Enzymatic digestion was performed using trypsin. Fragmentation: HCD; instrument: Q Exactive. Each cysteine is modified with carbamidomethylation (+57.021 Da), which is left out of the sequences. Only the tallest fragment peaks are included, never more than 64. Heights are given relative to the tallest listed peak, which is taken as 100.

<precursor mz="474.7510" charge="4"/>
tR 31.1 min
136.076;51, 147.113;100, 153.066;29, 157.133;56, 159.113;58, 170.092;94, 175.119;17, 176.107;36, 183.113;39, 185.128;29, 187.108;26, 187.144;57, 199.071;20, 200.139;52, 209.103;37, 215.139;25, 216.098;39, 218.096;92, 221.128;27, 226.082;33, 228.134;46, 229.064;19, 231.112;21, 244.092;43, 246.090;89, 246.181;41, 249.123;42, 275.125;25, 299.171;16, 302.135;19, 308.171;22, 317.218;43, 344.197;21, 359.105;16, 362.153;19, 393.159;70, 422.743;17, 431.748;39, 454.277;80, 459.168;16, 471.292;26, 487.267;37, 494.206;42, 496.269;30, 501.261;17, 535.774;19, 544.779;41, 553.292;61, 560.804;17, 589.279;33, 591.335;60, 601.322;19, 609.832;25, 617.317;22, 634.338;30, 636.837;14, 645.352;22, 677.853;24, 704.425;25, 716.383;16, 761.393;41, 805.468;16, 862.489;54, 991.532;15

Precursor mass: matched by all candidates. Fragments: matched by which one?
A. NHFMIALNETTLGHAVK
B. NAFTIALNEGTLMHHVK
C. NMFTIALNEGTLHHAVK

C, i.e. NMFTIALNEGTLHHAVK. The counts of b and y ions that match are 5 for A, 3 for B and 18 for C.

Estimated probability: 99%
Peak identities:
| m/z | ion |
|---|---|
| 147.113 | y1 |
| 157.133 | int IA-CO |
| 159.113 | y3++ |
| 185.128 | int IA |
| 187.144 | int TI-CO |
| 200.139 | int LN-CO |
| 209.103 | int HA |
| 215.139 | int TI |
| 216.098 | int NE-CO |
| 218.096 | a2 |
| 221.128 | int FT-CO |
| 226.082 | int NE-H2O |
| 228.134 | int LN |
| 229.064 | b2-NH3 |
| 231.112 | int FT-H2O |
| 244.092 | int NE |
| 246.090 | b2 |
| 246.181 | y2 |
| 249.123 | int FT |
| 275.125 | int HH |
| 299.171 | int ALN |
| 308.171 | int HAV |
| 317.218 | y3 |
| 344.197 | y6-NH3++ |
| 393.159 | b3 |
| 422.743 | y8-H2O++ |
| 431.748 | y8++ |
| 454.277 | y4 |
| 487.267 | y9-H2O++ |
| 494.206 | b4 |
| 496.269 | y9++ |
| 544.779 | y10-NH3++ |
| 553.292 | y10++ |
| 589.279 | b5-H2O |
| 591.335 | y5 |
| 601.322 | y11-NH3++ |
| 609.832 | y11++ |
| 636.837 | y12-NH3++ |
| 645.352 | y12++ |
| 704.425 | y6 |
| 805.468 | y7 |
| 862.489 | y8 |
| 991.532 | y9 |